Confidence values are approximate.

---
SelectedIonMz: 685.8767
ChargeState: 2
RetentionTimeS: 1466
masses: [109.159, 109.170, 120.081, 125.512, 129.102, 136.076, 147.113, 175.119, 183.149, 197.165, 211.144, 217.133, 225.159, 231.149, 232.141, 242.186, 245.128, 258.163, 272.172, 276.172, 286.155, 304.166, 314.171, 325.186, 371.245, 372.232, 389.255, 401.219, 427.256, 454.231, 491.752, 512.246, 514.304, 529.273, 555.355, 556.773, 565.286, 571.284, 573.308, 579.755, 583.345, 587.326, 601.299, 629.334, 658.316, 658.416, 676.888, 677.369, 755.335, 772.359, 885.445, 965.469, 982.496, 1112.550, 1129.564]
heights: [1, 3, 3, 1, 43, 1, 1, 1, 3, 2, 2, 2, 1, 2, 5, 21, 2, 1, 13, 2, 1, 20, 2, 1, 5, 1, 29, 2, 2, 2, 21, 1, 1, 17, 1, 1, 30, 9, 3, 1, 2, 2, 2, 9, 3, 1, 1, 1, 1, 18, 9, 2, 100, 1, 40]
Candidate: IKFPINEPAEGR (99%)
Modifications: none
Chemical formula: C62H99N17O18
Calculated mass: 1369.7354 Da
Error: +2.5 ppm
Share of listed intensity explained: 73%
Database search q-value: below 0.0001
Taxon: Cellulophaga lytica
Order not shown by the fragments: P8-E10
Fragment matches: y1 (175.119), y2 (232.141), y5 (529.273), y6 (658.316), y7 (772.359), y8 (885.445), y9 (982.496), y9 2+ (491.752), y10 (1129.564), y10 2+ (565.286), y11 2+ (629.334), b2 (242.186), b3 (389.255), y5-NH3 (512.246), y7-NH3 (755.335), y9-NH3 (965.469), y10-NH3 2+ (556.773), b2-NH3 (225.159), b3-H2O (371.245), b3-NH3 (372.232), internal PI-CO (183.149), internal PI (211.144), internal FP-CO (217.133), internal FP (245.128), internal KF (276.172), internal PIN (325.186), internal PINE (454.231), imm F (120.081)

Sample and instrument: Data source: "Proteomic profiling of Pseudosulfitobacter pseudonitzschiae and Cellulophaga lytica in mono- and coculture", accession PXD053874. Organisms in this study: Cellulophaga lytica and Pseudosulfitobacter pseudonitzschiae. Sample conditions: material: cells from agar colonies; medium: RMAR agar (1.2% agar). Digestion was done with trypsin. Run on Orbitrap Exploris 480, fragmented with HCD.